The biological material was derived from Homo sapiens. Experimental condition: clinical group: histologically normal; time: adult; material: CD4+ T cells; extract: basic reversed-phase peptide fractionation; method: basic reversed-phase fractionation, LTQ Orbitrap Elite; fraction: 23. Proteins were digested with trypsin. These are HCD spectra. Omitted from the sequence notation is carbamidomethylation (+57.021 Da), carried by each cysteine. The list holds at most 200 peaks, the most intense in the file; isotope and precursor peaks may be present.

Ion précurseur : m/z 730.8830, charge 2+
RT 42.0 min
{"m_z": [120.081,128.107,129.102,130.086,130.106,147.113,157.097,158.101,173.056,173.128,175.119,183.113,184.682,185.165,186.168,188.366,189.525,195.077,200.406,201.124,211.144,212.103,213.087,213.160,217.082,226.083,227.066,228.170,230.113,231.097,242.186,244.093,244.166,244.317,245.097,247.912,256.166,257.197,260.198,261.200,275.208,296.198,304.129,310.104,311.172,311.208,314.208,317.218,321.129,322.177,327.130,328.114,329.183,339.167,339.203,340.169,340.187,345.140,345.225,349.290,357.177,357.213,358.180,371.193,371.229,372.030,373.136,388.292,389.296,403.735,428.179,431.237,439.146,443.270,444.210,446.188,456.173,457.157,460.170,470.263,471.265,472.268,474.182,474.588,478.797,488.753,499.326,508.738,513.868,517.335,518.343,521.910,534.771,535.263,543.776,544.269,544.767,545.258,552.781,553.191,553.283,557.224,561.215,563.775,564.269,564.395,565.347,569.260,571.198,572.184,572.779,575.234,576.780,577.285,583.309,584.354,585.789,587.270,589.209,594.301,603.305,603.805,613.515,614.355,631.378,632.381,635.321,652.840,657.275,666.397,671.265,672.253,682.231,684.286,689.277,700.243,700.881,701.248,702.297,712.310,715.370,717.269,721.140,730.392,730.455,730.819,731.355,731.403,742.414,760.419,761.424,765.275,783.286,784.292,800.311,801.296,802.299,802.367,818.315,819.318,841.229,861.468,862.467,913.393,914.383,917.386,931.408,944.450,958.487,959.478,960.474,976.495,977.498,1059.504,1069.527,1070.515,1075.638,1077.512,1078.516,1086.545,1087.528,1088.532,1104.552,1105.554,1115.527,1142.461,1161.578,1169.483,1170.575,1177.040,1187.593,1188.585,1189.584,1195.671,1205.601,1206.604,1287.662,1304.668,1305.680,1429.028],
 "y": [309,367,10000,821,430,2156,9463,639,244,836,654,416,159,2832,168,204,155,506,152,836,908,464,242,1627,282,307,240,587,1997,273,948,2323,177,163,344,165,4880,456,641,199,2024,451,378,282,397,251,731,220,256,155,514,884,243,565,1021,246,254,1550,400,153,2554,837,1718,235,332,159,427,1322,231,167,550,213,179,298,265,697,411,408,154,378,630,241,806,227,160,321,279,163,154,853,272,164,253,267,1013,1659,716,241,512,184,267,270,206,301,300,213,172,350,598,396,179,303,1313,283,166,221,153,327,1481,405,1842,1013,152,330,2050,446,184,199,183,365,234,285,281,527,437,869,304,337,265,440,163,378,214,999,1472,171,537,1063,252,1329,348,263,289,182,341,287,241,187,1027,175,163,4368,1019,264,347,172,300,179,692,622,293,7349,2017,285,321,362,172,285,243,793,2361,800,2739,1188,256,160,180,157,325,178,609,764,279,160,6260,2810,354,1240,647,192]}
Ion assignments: [(147.113, "y1 +K"), (275.208, "y2 +K"), (388.292, "y3 +L"), (517.335, "y4 +E"), (631.378, "y5 +N"), (760.419, "y6 +E"), (861.468, "y7 +T"), (431.237, "y7^2+"), (976.495, "y8 +D"), (488.753, "y8^2+"), (1104.552, "y9 +Q"), (552.781, "y9^2+"), (1205.601, "y10 +T"), (603.305, "y10^2+"), (1304.668, "y11 +V"), (652.840, "y11^2+"), (157.097, "b1 +(carb)-L"), (256.166, "b2 +V"), (357.213, "b3 +T"), (130.086, "y1-NH3"), (257.197, "y2-H2O"), (499.326, "y4-H2O"), (614.355, "y5-NH3"), (742.414, "y6-H2O"), (958.487, "y8-H2O"), (959.478, "y8-NH3"), (1086.545, "y9-H2O"), (1087.528, "y9-NH3"), (543.776, "y9-H2O^2+"), (544.269, "y9-NH3^2+"), (1187.593, "y10-H2O"), (1188.585, "y10-NH3"), (594.301, "y10-H2O^2+"), (339.203, "b3-H2O"), (129.102, "a1"), (228.170, "a2"), (173.128, "VT-CO internal"), (183.113, "VT-H2O internal"), (201.124, "VT internal"), (212.103, "TQ-H2O internal"), (213.087, "TE-H2O internal"), (217.082, "DT internal"), (230.113, "TQ internal"), (231.097, "TE internal"), (242.186, "LK internal"), (244.093, "QD internal"), (311.172, "VTQ-H2O internal"), (327.130, "TQD-H2O internal"), (329.183, "VTQ internal"), (339.167, "NEL-H2O internal"), (345.140, "TQD internal"), (357.177, "NEL internal"), (371.229, "ELK internal"), (373.136, "ENE internal"), (444.210, "VTQD internal"), (446.188, "TQDT internal"), (460.170, "DTEN internal"), (474.182, "QDTE internal"), (130.106, "a1 M+1"), (158.101, "b1 M+1"), (245.097, "QD internal M+1"), (340.169, "NEL-H2O internal M+1"), (389.296, "y3 M+1"), (518.343, "y4 M+1"), (544.767, "y9-NH3^2+ M+1"), (553.283, "y9^2+ M+1"), (603.805, "y10^2+ M+1"), (632.381, "y5 M+1"), (761.424, "y6 M+1"), (862.467, "y7 M+1"), (960.474, "y8-NH3 M+1"), (977.498, "y8 M+1"), (1088.532, "y9-NH3 M+1"), (1105.554, "y9 M+1"), (1189.584, "y10-NH3 M+1"), (1206.604, "y10 M+1"), (1305.680, "y11 M+1")]
Rank 1: (carb)-LVTQDTENELKK (almost certain)
Mods: carbamylation on the N-terminus
Theoretical neutral mass: 1459.7518 Da
Intensity explained: 69%
Neutral mass: 1459.751 Da
Stretches of unproven order: none